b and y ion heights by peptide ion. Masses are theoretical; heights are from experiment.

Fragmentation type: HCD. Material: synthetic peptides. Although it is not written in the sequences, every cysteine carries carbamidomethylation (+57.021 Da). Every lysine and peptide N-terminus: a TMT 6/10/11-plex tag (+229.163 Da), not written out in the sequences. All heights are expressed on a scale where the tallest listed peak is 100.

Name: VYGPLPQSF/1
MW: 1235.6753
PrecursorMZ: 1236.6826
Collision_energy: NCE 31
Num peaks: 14
329.239 39 b1
381.177 2 y3
478.230 47 y4
492.302 41 b2
549.323 47 b3
591.314 2 y5
646.376 18 b4
688.366 6 y6
745.388 6 y7
759.460 100 b5
856.513 1 b6
908.451 9 y8
984.572 17 b7
1071.604 9 b8

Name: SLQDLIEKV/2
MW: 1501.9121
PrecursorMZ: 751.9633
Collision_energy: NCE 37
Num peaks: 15
317.202 53 b1
430.286 28 b2
475.344 44 y2
558.345 25 b3
604.387 39 y3
673.372 100 b4
693.424 31 b8++
717.471 25 y4
786.456 39 b5
830.555 39 y5
899.540 29 b6
945.582 16 y6
1028.583 22 b7
1073.640 11 y7
1186.724 9 y8

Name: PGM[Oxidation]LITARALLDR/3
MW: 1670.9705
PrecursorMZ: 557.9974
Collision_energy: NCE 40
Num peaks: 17
175.119 100 y1
290.146 4 y2
372.230 1 y6++
384.244 9 b2
403.230 5 y3
407.748 11 y7++
458.272 3 y8++
514.814 3 y9++
516.314 8 y4
531.280 12 b3
543.321 2 b8++
571.356 9 y10++
587.351 17 y5
635.381 1 b10++
644.364 8 b4
749.437 3 b12++
757.448 3 b5

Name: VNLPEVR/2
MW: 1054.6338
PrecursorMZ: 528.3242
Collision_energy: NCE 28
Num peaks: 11
175.119 29 y1
274.187 100 y2
329.239 13 b1
443.282 16 b2
500.283 8 y4
556.366 37 b3
613.367 4 y5
653.418 2 b4
727.410 16 y6
782.461 89 b5
881.529 12 b6

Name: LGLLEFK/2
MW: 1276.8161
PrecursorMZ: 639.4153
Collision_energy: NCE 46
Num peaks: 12
343.254 52 b1
376.276 45 y1
400.276 100 b2
513.360 71 b3
523.344 42 y2
626.444 28 b4
652.387 18 y3
755.486 21 b5
765.471 12 y4
878.555 3 y5
902.555 2 b6
935.576 9 y6